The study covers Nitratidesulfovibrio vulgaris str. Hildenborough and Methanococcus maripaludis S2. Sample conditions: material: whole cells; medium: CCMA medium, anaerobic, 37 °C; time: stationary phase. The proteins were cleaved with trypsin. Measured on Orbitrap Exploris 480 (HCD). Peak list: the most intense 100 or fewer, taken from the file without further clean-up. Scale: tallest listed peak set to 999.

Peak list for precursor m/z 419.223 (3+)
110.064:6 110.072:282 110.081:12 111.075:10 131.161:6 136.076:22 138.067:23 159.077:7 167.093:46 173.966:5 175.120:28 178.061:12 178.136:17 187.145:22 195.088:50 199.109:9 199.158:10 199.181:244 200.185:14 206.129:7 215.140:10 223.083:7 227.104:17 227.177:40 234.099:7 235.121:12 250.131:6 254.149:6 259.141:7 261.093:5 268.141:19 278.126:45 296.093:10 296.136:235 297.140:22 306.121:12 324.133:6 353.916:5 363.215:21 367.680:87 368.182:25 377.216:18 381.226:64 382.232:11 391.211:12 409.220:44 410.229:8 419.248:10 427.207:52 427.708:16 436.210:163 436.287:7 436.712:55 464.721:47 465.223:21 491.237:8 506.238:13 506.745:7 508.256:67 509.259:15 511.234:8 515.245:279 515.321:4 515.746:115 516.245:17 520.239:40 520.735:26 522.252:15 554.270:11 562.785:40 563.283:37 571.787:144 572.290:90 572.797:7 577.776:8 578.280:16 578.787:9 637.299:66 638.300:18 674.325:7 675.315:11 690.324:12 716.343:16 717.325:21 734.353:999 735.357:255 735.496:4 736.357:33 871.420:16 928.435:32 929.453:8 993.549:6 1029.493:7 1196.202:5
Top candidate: LLTGHPEMTTR (confidence 99%)
Mods: none | Bond coverage: 9 of 10 | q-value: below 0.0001 | Protein match: Iron-sulfur cluster-binding protein (DVU_3033, Q726S3) | Protein positions: 565-575 | Taxon: Nitratidesulfovibrio vulgaris | Neutral mass: 1254.647 Da | Order taken from the database: none
Fragment assignments: 175.120 -> y1; 377.216 -> y3; 508.256 -> y4; 637.299 -> y5; 734.353 -> y6; 367.680 -> y6^2; 871.420 -> y7; 436.210 -> y7^2; 928.435 -> y8; 464.721 -> y8^2; 515.245 -> y9^2; 571.787 -> y10^2; 227.177 -> b2; 259.141 -> y2-NH3; 716.343 -> y6-H2O; 717.325 -> y6-NH3; 427.207 -> y7-H2O^2; 506.238 -> y9-H2O^2; 562.785 -> y10-H2O^2; 199.181 -> a2; 159.077 -> internal-TG; 167.093 -> internal-GH-CO; 187.145 -> internal-LT-CO; 195.088 -> internal-GH; 199.109 -> internal-PE-CO; 215.140 -> internal-LT; 227.104 -> internal-PE; 235.121 -> internal-HP; 261.093 -> internal-EM; 278.126 -> internal-TGH-H2O; 296.136 -> internal-TGH; 409.220 -> internal-LTGH; 110.072 -> imm H; 111.075 -> imm H+i; 200.185 -> a2+i; 297.140 -> internal-TGH+i; 368.182 -> y6^2+i; 427.708 -> y7-H2O^2+i; 436.712 -> y7^2+i; 465.223 -> y8^2+i; 506.745 -> y9-H2O^2+i; 509.259 -> y4+i; 515.746 -> y9^2+i; 516.245 -> y9^2+2i; 563.283 -> y10-H2O^2+i; 572.290 -> y10^2+i; 572.797 -> y10^2+2i; 638.300 -> y5+i; 735.357 -> y6+i; 736.357 -> y6+2i